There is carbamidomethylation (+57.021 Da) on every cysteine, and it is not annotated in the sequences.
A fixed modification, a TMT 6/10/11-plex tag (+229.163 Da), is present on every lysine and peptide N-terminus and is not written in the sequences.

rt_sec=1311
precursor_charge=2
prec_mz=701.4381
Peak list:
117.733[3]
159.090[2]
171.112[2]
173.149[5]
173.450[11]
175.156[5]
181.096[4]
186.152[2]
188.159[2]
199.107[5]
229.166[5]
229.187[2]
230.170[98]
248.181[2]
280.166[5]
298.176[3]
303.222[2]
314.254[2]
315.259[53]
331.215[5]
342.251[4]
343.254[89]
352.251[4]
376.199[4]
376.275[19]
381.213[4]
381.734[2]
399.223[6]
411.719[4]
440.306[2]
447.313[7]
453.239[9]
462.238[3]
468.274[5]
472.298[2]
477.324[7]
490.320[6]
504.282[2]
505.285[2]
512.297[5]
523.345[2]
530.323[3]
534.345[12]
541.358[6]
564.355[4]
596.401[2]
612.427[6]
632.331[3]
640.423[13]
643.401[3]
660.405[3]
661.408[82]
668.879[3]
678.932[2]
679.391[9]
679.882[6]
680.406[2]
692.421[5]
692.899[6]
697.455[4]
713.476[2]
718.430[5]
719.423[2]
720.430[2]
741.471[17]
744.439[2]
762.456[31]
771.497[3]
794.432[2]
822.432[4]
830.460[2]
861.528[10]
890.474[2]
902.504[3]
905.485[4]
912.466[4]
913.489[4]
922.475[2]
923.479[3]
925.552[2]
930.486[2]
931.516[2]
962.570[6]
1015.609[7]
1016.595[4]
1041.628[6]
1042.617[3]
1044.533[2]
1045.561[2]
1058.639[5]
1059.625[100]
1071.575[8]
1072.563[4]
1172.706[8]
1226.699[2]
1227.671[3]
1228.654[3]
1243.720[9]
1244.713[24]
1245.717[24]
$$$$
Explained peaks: 376.28 y1 +K; 477.32 y2 +T; 564.36 y3 +S; 661.41 y4 +P; 762.46 y5 +T; 381.73 y5^2; 861.53 y6 +V; 962.57 y7 +T; 1059.63 y8 +P; 530.32 y8^2; 343.25 b1 +L; 440.31 b2 +P; 541.36 b3 +T; 640.42 b4 +V; 741.47 b5 +T; 925.55 b7 +PS; 643.40 y4-18; 744.44 y5-18; 1041.63 y8-18; 523.35 b3-18; 315.26 a1; 612.43 a4; 713.48 a5; 171.11 int PT-28; 181.10 int PT-18; 199.11 int PT; 280.17 int PTV-18; 298.18 int PTV; 399.22 int PTVT; 230.17 tag ion
Possible sequences: {"LPTVTPSTK": 0.99}
Modified residues: only the fixed ones
Chemical formula: C58[13C]8H114N12[15N]2O18
Error: -2.0 ppm
Bond coverage: 8 of 8
Measured neutral mass: 1400.862 Da
Order taken from the database: none

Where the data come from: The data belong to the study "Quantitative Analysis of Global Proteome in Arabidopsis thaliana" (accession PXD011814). In terms of species, the sample is from Arabidopsis thaliana. Sample conditions: material: seedling. The sample was digested using trypsin. Fragmentation: HCD; instrument: Q Exactive.